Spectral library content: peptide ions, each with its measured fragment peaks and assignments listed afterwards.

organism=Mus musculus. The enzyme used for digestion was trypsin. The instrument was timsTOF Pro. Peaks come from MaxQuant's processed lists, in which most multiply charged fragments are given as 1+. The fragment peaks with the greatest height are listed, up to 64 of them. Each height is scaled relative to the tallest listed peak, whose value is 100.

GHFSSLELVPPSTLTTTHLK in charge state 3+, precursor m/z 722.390
254.148|3
342.153|3 <b3>
421.211|2
441.212|2
506.301|2
516.222|1 <b5>
579.313|2
585.280|2
589.328|3 <y11-18^2+>
592.309|2
597.318|2 <internal-PPSTLT>
602.306|2
605.340|2
622.305|2
629.303|7 <b6>
658.328|2
662.363|5
676.374|2
677.348|3
681.352|3
700.397|7 <y6>
724.403|5
730.350|5 <a7>
740.338|2 <b7-18>
740.380|2
758.344|31 <b7>
761.431|2
781.402|3
794.418|3
800.422|2
813.480|4 <y7>
825.425|4 <b16-18^2+>
839.423|3
843.433|6 <a8>
848.461|5
853.422|3 <b8-18>
871.427|35 <b8>
900.465|2
908.473|2
912.459|6
914.527|3 <y8>
918.465|2
936.478|8
952.494|2 <b9-18>
954.505|2
970.501|14 <b9>
1001.560|3 <y9>
1011.523|2
1023.550|2
1030.522|2
1067.575|3
1098.611|24 <y10>
1178.666|2
1188.599|2
1195.665|100 <y11>
1223.601|4
1306.633|2
1317.699|2
1330.696|3
1379.744|9
1443.751|36
1539.837|3
1830.846|3
2824.470|2
ID confidence: high, 99%